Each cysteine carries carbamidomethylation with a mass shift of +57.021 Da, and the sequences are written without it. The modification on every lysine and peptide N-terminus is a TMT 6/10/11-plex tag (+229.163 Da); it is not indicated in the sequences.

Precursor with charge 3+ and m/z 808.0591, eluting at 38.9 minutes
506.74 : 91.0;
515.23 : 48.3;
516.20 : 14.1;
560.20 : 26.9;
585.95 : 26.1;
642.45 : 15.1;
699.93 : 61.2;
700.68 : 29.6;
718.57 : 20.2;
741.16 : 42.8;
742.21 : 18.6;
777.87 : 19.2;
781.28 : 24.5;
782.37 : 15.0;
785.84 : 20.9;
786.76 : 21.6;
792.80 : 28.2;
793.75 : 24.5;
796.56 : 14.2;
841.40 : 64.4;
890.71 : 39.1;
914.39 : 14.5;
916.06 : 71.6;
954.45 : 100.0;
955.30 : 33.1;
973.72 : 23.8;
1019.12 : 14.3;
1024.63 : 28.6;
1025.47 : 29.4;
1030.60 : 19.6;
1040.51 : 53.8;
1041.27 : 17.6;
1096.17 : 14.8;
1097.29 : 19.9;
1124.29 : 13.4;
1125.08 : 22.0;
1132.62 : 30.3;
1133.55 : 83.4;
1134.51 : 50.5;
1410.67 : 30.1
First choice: IGDVATQYFADRDMFCAGR
Match confidence: very likely
Calculated monoisotopic mass: 2421.1408 Da
Matched intensity: 38%
Protein match: T-complex protein 1 subunit eta (CCT7, Q99832)
Location: 295-313
Protein's organism: Homo sapiens
Order taken from the database: G2-D3, V4-Q7, Y8-D11, R12-D13, M14-A17
Fragment annotation:
- y8++, 506.74
- b3, 515.23
- b3 iso1, 516.20
- y6, 741.16
- y6 iso1, 742.21
- b13++, 841.40
- b7, 914.39
- y16++, 954.45
- y18++, 1040.51
- b17++, 1096.17
- b18++, 1124.29
- b11, 1410.67

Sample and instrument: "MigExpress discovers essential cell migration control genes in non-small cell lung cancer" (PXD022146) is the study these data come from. The biological material was derived from Homo sapiens. Conditions of this sample: material: cultured cells (cell lysate); medium: RPMI with 10% FBS. Cleaved with trypsin. Mass spectrometer: Orbitrap Fusion Lumos. Fragmentation method: CID. Fragment masses are of low resolution, good to about 0.5 m/z.